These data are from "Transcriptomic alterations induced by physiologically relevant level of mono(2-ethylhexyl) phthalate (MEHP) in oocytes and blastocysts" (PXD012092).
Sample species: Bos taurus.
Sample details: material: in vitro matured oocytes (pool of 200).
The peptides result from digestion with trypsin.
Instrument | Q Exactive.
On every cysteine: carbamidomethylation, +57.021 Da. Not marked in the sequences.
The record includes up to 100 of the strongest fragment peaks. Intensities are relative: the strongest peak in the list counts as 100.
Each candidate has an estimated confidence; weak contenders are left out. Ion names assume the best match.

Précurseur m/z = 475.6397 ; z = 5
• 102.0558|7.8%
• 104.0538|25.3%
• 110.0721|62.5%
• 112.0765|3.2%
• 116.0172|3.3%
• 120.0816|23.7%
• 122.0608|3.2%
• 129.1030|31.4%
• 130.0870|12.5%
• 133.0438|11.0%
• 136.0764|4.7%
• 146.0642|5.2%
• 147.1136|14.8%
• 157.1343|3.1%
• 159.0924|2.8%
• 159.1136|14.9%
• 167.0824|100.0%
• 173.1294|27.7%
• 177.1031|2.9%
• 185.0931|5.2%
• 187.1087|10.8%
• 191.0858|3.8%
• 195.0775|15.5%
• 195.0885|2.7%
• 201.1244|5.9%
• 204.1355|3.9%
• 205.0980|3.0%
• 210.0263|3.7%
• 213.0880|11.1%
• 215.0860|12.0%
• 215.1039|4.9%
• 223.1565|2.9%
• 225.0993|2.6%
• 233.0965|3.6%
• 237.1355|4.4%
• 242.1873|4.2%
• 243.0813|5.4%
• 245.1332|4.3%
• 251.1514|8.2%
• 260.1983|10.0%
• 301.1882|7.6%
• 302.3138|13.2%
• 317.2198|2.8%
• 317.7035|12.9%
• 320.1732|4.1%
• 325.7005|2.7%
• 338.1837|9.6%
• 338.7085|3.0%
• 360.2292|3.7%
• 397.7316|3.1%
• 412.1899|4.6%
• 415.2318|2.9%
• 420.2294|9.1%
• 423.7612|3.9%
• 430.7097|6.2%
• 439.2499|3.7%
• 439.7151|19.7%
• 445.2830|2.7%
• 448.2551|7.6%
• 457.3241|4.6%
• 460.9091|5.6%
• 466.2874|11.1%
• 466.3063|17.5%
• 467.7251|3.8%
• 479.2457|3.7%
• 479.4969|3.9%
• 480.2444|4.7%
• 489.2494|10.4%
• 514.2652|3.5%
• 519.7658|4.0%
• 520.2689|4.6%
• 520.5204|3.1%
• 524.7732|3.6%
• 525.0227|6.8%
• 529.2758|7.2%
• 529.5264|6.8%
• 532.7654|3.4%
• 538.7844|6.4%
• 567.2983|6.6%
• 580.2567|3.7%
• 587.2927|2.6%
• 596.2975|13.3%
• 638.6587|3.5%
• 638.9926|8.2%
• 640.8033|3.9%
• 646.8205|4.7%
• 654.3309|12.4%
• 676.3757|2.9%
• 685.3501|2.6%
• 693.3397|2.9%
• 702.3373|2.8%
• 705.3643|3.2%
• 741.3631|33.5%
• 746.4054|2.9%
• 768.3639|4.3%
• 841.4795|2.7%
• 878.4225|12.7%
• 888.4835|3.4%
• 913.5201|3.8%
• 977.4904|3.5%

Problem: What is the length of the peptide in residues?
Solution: The peptide has 20 residues.

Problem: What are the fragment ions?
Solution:
102.0558  a(1)
104.0538  M immonium
110.0721  H immonium
120.0816  F immonium
129.1030  y(1)-H2O
130.0870  y(1)-NH3
133.0438  C(cam) immonium
147.1136  y(1)
233.0965  a(2)
242.1873  y(2)-H2O
243.0813  b(2)-H2O
260.1983  y(2)
320.1732  internal SLH-H2O
338.1837  internal SLH
420.2294  y(3)
430.7097  y(7)-H2O^2+
439.7151  y(7)^2+
480.2444  y(8)-H2O^2+
489.2494  y(8)^2+
532.7654  b(9)-H2O^2+
538.7844  y(9)^2+
567.2983  y(4)
580.2567  b(5)-H2O
587.2927  y(10)-H2O^2+
596.2975  y(10)^2+
638.6587  y(16)^3+
640.8033  b(11)-H2O^2+
646.8205  y(11)^2+
654.3309  y(5)
693.3397  b(6)-H2O
702.3373  y(12)-H2O^2+
705.3643  y(18)^3+
741.3631  y(6)
768.3639  y(13)^2+
878.4225  y(7)
977.4904  y(8)

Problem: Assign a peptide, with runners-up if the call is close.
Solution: EMSLHLKNETDVVHSSFCLK (0.99)

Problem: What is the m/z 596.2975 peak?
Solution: The peak at m/z 596.2975 is assigned to y(10)^2+, which represents the last 10 residues (DVVHSSFCLK), charge 2+.

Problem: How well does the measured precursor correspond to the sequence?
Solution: m/z calculated: 475.6364. Resulting error: +6.9 ppm.